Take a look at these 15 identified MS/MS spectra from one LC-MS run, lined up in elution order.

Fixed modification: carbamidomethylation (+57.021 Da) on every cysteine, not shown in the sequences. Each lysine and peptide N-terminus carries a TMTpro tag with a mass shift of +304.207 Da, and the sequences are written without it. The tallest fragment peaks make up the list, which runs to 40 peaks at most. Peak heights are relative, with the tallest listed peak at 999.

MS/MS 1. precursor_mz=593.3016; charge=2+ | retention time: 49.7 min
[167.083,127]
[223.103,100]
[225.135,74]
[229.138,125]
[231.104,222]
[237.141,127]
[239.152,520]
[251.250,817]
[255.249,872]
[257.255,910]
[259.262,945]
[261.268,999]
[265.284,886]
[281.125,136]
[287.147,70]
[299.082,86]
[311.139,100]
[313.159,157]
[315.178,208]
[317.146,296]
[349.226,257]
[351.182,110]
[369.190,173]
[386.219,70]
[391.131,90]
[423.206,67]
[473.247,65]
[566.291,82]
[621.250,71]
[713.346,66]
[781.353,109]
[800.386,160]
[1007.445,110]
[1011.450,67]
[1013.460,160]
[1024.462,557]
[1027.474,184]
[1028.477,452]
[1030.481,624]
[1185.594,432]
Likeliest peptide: TCFSPNR
Confidence in the match: strong
Precursor error: -3.9 ppm; Precursor neutral mass: 1184.589 Da; Residues whose order the peaks leave open: T1-C2, P5-R7
Peak assignments: 369.190 is y3-NH3+, 386.219 is y3+, 473.247 is y4+, 566.291 is b2+, 800.386 is b4+, 1185.594 is precursor+

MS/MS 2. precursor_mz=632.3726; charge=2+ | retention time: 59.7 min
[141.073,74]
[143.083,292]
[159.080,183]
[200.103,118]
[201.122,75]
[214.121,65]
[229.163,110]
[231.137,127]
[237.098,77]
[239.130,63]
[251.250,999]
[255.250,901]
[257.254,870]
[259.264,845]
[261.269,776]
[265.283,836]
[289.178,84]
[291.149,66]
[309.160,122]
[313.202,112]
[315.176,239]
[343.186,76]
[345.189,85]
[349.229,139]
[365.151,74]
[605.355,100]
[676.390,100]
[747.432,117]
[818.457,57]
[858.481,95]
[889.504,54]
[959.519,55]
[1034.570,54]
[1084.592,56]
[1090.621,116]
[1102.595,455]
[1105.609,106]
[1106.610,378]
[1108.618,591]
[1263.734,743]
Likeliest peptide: TAQAAAALSR
Confidence in the match: strong
Precursor error: +3.1 ppm; Precursor neutral mass: 1262.731 Da; Residues whose order the peaks leave open: A2-Q3, L8-R10
Peak assignments: 605.355 is b3+, 676.390 is b4+, 747.432 is b5+, 818.457 is b6+, 858.481 is y9+, 889.504 is b7+, 1263.734 is precursor+

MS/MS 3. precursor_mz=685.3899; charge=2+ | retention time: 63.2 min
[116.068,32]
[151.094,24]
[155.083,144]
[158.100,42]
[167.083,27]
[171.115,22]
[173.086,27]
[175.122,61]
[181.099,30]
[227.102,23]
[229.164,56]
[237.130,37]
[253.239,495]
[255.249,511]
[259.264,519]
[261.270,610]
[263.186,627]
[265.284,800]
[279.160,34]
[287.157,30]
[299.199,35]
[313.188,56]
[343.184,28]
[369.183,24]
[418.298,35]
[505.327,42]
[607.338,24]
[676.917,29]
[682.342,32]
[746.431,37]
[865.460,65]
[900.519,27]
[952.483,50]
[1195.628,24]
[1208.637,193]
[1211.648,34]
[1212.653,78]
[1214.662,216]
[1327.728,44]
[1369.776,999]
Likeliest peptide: LSPSGPGPTPR
Confidence in the match: strong
Precursor error: -2.4 ppm; Precursor neutral mass: 1368.765 Da; Residues whose order the peaks leave open: P3-G5, P6-G7, P8-P10
Peak assignments: 175.122 is y1+, 418.298 is b1+, 505.327 is b2+, 746.431 is b5+, 865.460 is y9+, 900.519 is b7+, 952.483 is y10+, 1369.776 is precursor+

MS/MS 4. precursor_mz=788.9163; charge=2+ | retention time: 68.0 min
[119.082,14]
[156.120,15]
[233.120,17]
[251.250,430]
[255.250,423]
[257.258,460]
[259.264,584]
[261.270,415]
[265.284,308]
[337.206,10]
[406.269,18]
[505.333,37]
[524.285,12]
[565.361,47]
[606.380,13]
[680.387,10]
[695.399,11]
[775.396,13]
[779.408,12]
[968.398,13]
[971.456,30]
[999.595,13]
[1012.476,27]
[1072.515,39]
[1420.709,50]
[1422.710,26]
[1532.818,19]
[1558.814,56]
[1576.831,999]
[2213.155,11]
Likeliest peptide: TVTCMDNK
Confidence in the match: strong
Precursor error: -4.1 ppm; Precursor neutral mass: 1575.818 Da; Residues whose order the peaks leave open: C4-M5, N7-K8
Peak assignments: 406.269 is b1+, 505.333 is b2+, 565.361 is y2+, 606.380 is b3+, 680.387 is y3+, 971.456 is y5+, 1012.476 is b6+, 1072.515 is y6+, 1576.831 is precursor+

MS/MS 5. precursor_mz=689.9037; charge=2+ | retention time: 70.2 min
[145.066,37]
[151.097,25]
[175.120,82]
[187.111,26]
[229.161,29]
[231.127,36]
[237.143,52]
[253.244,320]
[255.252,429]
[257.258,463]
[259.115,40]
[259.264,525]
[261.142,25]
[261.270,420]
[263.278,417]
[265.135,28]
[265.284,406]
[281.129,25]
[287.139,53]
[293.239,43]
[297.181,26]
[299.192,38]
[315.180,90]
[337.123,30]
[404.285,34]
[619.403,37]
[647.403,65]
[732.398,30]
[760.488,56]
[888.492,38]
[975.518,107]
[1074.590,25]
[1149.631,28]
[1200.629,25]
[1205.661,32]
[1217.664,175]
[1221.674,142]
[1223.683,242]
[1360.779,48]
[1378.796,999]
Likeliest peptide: VSGVITQGASR
Confidence in the match: strong
Precursor error: +2.0 ppm; Precursor neutral mass: 1377.793 Da; Residues whose order the peaks leave open: G3-V4, T6-S10
Peak assignments: 175.120 is y1+, 315.180 is y3-H2O+, 404.285 is b1+, 647.403 is b4+, 732.398 is y7+, 760.488 is b5+, 888.492 is y9+, 975.518 is y10+, 1378.796 is precursor+

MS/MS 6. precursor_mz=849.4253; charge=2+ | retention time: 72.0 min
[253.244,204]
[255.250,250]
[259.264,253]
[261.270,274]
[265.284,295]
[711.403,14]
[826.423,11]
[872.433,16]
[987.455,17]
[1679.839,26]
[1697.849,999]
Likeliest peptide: TAFSDCTCK
Confidence in the match: strong
Precursor error: -2.9 ppm; Precursor neutral mass: 1696.836 Da; Residues whose order the peaks leave open: T1-S4, C6-K9
Peak assignments: 711.403 is b4+, 826.423 is b5+, 872.433 is y4+, 987.455 is y5+, 1697.849 is precursor+

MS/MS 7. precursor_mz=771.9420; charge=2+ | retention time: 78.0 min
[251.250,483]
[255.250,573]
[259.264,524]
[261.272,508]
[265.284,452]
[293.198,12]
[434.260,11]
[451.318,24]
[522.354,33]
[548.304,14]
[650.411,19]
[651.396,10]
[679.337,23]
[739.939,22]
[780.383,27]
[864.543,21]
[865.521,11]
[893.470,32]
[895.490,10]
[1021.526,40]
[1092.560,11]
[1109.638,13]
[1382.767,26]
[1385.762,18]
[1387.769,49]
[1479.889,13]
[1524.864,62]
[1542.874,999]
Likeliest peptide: ENMTLQAK
Confidence in the match: strong
Precursor error: -2.5 ppm; Precursor neutral mass: 1541.869 Da; Residues whose order the peaks leave open: none
Peak assignments: 434.260 is b1+, 451.318 is y1+, 522.354 is y2+, 548.304 is b2+, 650.411 is y3+, 679.337 is b3+, 780.383 is b4+, 864.543 is y5+, 893.470 is b5+, 1021.526 is b6+, 1092.560 is b7+, 1109.638 is y7+, 1542.874 is precursor+

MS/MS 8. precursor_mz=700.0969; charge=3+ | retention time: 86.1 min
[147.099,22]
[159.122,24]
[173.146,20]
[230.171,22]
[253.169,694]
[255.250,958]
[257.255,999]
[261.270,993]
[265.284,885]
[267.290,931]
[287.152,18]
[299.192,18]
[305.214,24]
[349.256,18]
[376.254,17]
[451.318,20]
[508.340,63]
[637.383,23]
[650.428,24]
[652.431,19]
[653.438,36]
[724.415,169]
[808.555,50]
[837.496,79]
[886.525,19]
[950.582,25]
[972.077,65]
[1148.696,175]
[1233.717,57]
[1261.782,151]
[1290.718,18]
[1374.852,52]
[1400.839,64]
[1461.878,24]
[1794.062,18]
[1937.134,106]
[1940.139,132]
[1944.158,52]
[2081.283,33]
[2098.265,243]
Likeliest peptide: AKPENIISEGK
Confidence in the match: strong
Precursor error: +3.5 ppm; Precursor neutral mass: 2097.269 Da; Residues whose order the peaks leave open: P3-N5
Peak assignments: 305.214 is tag ion, 376.254 is b1+, 451.318 is y1+, 508.340 is y2+, 637.383 is y3+, 724.415 is y4+, 808.555 is b2+, 837.496 is y5+, 950.582 is y6+, 1148.696 is b5+, 1261.782 is b6+, 1290.718 is y9+, 1374.852 is b7+, 1461.878 is b8+, 2098.265 is precursor+

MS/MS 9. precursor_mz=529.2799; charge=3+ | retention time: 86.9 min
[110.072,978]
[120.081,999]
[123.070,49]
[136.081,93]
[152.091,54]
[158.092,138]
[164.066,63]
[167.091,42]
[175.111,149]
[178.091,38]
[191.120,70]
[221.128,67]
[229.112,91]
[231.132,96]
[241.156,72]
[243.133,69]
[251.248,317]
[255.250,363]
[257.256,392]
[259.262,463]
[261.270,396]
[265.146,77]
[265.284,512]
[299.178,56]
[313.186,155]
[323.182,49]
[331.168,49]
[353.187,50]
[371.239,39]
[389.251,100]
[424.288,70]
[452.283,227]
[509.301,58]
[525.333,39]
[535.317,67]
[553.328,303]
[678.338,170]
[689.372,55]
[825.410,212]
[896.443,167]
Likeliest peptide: FTHAFSSDLTR
Confidence in the match: very strong
Precursor error: -2.7 ppm; Precursor neutral mass: 1584.818 Da; Residues whose order the peaks leave open: S6-D8, L9-R11
Peak assignments: 110.072 is imm. H, 120.081 is imm. F, 158.092 is y1-NH3+, 371.239 is y3-H2O+, 389.251 is y3+, 424.288 is a1+, 452.283 is b1+, 525.333 is a2+, 535.317 is b2-H2O+, 553.328 is b2+, 678.338 is y6+, 825.410 is y7+, 896.443 is y8+

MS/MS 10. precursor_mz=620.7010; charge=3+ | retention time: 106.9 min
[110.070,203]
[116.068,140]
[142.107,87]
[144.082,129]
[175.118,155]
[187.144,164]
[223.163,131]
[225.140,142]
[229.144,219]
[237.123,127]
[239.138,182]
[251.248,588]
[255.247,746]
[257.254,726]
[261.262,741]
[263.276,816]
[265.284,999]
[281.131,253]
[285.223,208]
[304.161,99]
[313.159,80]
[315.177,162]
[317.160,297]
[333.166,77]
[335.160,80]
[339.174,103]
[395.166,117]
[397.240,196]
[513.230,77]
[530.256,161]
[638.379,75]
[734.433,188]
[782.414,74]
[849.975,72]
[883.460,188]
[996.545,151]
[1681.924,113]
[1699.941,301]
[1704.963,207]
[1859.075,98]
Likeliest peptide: TGTGLLLTLRPEER
Confidence in the match: strong
Precursor error: +0.6 ppm; Precursor neutral mass: 1859.081 Da; Residues whose order the peaks leave open: T1-L5, L6-R10, P11-E12
Peak assignments: 175.118 is y1+, 304.161 is y2+, 513.230 is y4-NH3+, 530.256 is y4+, 734.433 is b5+, 782.414 is y6-NH3+, 883.460 is y7-NH3+, 996.545 is y8-NH3+

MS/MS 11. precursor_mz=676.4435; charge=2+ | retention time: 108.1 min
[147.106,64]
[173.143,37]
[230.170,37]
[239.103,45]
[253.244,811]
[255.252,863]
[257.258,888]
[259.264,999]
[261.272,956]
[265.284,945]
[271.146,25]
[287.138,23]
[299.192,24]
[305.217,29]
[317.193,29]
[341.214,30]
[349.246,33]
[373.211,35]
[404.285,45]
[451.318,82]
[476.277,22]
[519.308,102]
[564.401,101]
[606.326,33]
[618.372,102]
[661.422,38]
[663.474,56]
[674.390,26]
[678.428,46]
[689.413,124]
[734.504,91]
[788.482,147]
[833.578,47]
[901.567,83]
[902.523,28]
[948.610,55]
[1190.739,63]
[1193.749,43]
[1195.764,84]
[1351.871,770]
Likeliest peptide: VDVAVLK
Confidence in the match: strong
Precursor error: -0.5 ppm; Precursor neutral mass: 1350.872 Da; Residues whose order the peaks leave open: none
Peak assignments: 404.285 is b1+, 451.318 is y1+, 519.308 is b2+, 564.401 is y2+, 618.372 is b3+, 661.422 is a4+, 663.474 is y3+, 689.413 is b4+, 734.504 is y4+, 788.482 is b5+, 833.578 is y5+, 901.567 is b6+, 948.610 is y6+, 1351.871 is precursor+

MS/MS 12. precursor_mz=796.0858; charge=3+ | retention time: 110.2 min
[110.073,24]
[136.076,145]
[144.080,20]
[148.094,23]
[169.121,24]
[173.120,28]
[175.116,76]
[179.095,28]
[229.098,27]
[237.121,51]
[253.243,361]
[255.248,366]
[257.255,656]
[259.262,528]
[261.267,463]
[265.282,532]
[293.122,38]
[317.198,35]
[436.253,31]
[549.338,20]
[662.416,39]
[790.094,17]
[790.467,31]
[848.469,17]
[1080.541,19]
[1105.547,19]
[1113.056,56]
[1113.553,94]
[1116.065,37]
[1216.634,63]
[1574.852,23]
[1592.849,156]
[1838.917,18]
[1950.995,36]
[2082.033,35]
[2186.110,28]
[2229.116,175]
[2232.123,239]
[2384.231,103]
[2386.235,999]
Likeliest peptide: MLLEYTDTSYEEKR
Confidence in the match: strong
Precursor error: -1.1 ppm; Precursor neutral mass: 2385.236 Da; Residues whose order the peaks leave open: E4-D7, T8-K13
Peak assignments: 136.076 is imm. Y, 175.116 is y1+, 436.253 is b1+, 549.338 is b2+, 662.416 is b3+, 790.094 is precursor-H2O+++, 848.469 is y4-NH3+, 1216.634 is y7+, 1950.995 is y13+, 2386.235 is precursor+

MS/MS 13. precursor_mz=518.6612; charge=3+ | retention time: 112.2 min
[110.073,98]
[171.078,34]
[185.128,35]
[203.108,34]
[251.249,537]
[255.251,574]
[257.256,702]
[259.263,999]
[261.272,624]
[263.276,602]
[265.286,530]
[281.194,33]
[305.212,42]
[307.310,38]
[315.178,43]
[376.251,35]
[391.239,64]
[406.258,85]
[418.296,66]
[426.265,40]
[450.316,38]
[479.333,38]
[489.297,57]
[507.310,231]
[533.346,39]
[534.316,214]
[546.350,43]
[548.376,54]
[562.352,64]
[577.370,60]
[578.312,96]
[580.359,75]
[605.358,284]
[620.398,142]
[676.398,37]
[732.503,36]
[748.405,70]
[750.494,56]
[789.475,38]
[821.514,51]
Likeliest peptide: TTLLELQK
Confidence in the match: strong
Precursor error: -4.4 ppm; Precursor neutral mass: 1552.962 Da; Residues whose order the peaks leave open: E5-K8
Peak assignments: 305.212 is tag ion, 406.258 is b1+, 489.297 is b2-H2O+, 507.310 is b2+, 562.352 is y2-NH3+, 620.398 is b3+, 821.514 is y4+

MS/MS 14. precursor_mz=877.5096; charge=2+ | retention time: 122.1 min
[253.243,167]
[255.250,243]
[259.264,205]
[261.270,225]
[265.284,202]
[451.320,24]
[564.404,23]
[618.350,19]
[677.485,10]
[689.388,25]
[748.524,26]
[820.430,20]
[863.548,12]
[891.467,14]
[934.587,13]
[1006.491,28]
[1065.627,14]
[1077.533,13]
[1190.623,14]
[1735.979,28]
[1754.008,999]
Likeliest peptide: NAQAMADALLK
Confidence in the match: strong
Precursor error: -0.4 ppm; Precursor neutral mass: 1753.005 Da; Residues whose order the peaks leave open: N1-Q3
Peak assignments: 451.320 is y1+, 564.404 is y2+, 618.350 is b3+, 677.485 is y3+, 689.388 is b4+, 748.524 is y4+, 820.430 is b5+, 863.548 is y5+, 891.467 is b6+, 934.587 is y6+, 1006.491 is b7+, 1065.627 is y7+, 1077.533 is b8+, 1190.623 is b9+, 1754.008 is precursor+

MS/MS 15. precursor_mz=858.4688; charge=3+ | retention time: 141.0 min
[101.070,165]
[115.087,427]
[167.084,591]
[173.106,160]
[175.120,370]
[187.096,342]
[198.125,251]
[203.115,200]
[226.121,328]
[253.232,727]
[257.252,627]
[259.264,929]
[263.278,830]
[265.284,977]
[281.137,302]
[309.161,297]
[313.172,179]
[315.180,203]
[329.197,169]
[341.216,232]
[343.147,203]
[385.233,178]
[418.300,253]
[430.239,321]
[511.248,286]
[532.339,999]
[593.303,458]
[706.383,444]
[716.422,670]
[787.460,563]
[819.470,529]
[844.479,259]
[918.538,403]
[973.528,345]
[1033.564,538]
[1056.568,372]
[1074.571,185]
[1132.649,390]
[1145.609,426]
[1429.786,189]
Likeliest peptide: INPSAGETAPQAVDVLLYTPGR
Confidence in the match: very strong
Precursor error: +0.9 ppm; Precursor neutral mass: 2572.385 Da; Residues whose order the peaks leave open: P3-S4, P10-V13, T19-G21
Peak assignments: 101.070 is imm. Q, 175.120 is y1+, 418.300 is b1+, 430.239 is y4+, 511.248 is internal PQAVD, 532.339 is b2+, 593.303 is y5+, 706.383 is y6+, 716.422 is b4+, 787.460 is b5+, 819.470 is y7+, 844.479 is b6+, 918.538 is y8+, 973.528 is b7+, 1033.564 is y9+, 1056.568 is b8-H2O+, 1074.571 is b8+, 1145.609 is b9+

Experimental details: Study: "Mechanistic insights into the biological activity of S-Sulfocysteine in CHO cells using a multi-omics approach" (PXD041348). Taxonomy: Cricetulus griseus. For digestion, trypsin was used. What were the spectra measured on? timsTOF Pro.